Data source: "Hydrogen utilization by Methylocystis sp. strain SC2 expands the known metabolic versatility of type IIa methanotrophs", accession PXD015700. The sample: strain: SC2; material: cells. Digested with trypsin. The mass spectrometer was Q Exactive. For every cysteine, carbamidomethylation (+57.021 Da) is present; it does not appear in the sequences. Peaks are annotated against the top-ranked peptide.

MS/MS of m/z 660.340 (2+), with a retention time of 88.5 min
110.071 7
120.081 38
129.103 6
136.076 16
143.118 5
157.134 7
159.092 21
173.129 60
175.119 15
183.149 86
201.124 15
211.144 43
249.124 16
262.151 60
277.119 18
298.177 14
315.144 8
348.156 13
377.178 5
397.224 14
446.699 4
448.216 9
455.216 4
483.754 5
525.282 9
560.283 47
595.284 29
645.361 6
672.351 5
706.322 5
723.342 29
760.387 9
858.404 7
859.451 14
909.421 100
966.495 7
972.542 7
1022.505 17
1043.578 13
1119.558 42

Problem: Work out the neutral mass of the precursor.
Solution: Multiplying (m/z − 1.00728) by 2 gives a neutral mass of 1318.665 Da.

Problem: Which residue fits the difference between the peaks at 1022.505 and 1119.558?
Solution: Subtraction gives 97.053, which matches the residue mass of proline (P) (97.053).

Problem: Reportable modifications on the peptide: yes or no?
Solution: No, there is none to report.

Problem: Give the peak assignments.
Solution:
imm F 120.081
imm W 159.092
a2 173.129
y1 175.119
int LP-CO 183.149
b2 201.124
int LP 211.144
y2 262.151
b3 298.177
int WQ 315.144
y3 377.178
int PIW 397.224
y7-NH3++ 446.699
y4 448.216
y7++ 455.216
int PIWQ 525.282
y9++ 560.283
y5 595.284
int PIWQF 672.351
y6-NH3 706.322
y6 723.342
y7 909.421
y8 1022.505
y9 1119.558

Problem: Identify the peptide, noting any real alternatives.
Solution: SLPIWQFADSR (confidence 0.99)

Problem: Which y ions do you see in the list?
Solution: y1, y2, y3, y4, y5, y6, y7, y8 and y9.

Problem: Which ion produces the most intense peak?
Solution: The ion observed at m/z 909.421 is y7. It represents the last 7 residues (WQFADSR), charge 1+.